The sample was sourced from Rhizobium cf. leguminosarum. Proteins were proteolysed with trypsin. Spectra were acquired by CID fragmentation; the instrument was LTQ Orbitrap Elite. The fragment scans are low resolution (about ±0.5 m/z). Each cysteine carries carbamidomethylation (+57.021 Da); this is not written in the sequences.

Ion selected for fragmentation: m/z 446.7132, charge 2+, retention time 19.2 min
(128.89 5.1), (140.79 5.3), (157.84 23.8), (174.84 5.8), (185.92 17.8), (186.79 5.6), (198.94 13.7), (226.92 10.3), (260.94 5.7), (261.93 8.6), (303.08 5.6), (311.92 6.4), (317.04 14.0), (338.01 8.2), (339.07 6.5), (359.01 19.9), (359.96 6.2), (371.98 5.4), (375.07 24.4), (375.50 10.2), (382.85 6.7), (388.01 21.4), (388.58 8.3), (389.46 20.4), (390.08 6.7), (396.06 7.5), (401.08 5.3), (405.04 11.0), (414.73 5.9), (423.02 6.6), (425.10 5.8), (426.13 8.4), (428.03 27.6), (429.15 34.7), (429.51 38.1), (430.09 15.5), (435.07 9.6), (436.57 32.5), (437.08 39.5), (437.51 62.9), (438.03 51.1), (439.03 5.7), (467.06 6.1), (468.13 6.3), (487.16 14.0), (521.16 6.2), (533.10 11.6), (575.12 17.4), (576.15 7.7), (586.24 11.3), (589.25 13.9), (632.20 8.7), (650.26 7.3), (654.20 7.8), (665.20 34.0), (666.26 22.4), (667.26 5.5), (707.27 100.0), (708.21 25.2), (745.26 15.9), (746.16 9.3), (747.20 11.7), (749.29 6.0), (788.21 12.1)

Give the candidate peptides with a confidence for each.
NAGEM(+15.99)INK, 0.98

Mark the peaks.
707.27: y6 | 437.51: parent-H2O++ | 708.21: y6 13C | 185.92: b2 | 632.20: b6 | 650.26: y5 | 521.16: y4 | 371.98: b4

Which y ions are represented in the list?
y4, y5 and y6.

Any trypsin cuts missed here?
Missed cleavages: none.

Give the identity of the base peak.
That's y6 at m/z 707.27, in other words the last 6 residues (GEMINK), charge 1+.